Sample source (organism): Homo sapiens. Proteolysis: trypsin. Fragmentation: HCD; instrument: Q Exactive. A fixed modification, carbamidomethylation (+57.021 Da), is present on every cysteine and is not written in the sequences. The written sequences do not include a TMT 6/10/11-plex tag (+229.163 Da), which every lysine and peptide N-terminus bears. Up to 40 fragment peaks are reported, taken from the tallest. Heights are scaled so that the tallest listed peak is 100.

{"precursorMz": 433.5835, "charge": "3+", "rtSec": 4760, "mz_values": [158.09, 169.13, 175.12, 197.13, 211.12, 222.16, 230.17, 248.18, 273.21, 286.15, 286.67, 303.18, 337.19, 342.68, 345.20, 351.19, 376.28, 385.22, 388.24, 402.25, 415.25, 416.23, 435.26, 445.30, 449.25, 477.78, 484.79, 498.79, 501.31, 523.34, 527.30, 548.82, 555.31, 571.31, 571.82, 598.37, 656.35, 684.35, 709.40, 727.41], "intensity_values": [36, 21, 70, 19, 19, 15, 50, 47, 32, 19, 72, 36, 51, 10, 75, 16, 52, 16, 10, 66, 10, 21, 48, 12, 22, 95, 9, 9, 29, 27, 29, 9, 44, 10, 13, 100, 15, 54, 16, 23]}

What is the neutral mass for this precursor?
1297.729 Da, found by subtracting 1.00728 from the m/z and multiplying the difference by 3.

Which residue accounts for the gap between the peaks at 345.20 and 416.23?
Difference 71.03, in line with alanine (A) (residue mass 71.04).

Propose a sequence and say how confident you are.
DAREPVVGAR
Est. probability: 99%
Runners-up: none found

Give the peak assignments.
mz,ion
158.09,y1-NH3
169.13,int(PV-CO)
175.12,y1
197.13,int(PV)
230.17,whole tag
286.15,y3-NH3
286.67,b3++
303.18,y3
342.68,b4-NH3++
345.20,b1
351.19,b4++
385.22,y4-NH3
388.24,a2
402.25,y4
416.23,b2
449.25,b6++
477.78,y9++
498.79,b7++
501.31,y5
527.30,b8++
555.31,b3-NH3
598.37,y6
684.35,b4-NH3
709.40,y7-H2O
727.41,y7

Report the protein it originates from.
Chitinase domain-containing protein 1 (CHID1, Q9BWS9), residues 311 to 320.

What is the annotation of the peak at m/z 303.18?
The peak at m/z 303.18 comes from y3, that is, the last 3 residues (GAR), charge 1+.

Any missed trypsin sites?
Cleavage was missed after R3, for a total of 1.

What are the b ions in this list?
b1, b2, b3, b4, b6, b7 and b8.